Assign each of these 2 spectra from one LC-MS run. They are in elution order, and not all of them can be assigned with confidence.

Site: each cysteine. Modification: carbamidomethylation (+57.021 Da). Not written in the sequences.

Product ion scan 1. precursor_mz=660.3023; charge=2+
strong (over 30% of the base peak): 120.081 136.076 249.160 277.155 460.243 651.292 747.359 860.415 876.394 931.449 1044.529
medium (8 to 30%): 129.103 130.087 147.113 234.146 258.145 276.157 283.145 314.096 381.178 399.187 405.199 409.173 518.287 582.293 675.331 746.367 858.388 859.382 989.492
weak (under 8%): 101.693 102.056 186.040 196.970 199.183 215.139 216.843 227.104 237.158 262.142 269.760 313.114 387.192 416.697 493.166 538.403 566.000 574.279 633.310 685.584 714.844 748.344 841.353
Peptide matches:
1. QN(deam)SIENDIEEK (fair, 70%)
2. Q(deam)NSIENDIEEK (speculative, 30%)
Precursor neutral mass: 1318.590 Da
What each peak is for the leading candidate:
147.113: y1
276.157: y2
405.199: y3
518.287: y4
633.310: y5
747.359: y6
876.394: y7
989.492: y8
129.103: y1-H2O
130.087: y1-NH3
258.145: y2-H2O
387.192: y3-H2O
858.388: y7-H2O
859.382: y7-NH3
313.114: b3-H2O
314.096: b3-NH3
651.292: precursor-H2O 2+
102.056: imm E

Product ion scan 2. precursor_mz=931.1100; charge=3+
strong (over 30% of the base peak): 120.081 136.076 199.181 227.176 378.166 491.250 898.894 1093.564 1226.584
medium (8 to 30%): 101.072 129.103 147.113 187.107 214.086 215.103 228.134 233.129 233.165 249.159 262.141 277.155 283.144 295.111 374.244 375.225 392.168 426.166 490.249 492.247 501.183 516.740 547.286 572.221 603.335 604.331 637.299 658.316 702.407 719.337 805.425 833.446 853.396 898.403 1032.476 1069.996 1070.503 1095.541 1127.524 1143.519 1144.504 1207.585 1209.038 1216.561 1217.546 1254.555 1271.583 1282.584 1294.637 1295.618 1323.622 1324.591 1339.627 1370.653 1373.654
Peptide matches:
1. ILFYDSEQDKEQSNPYMVLDIDK selected as M+1 (good, 90%)
Calculated mass: 2789.3106 Da
Precursor neutral mass: 2790.308 Da (M+1 peak)
Order not shown by the fragments: S6-Q12, S13-N14, P15-Y16
What each peak is:
147.113: y1
262.141: y2
375.225: y3
490.249: y4
603.335: y5
702.407: y6
833.446: y7
1093.564: y9
547.286: y9 2+
1294.637: y11
1069.996: y18 2+
1127.524: y19 2+
1209.038: y20 2+
1282.584: y21 2+
227.176: b2
374.244: b3
129.103: y1-H2O
199.181: a2
295.111: int YM
392.168: int PYM
426.166: int FYD
101.072: imm Q
120.081: imm F
136.076: imm Y
1070.503: y18 2+ isotope

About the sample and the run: Sample from Homo sapiens. Sample details: material: cell line. Proteins were proteolysed with trypsin. Method used for fragmentation: HCD.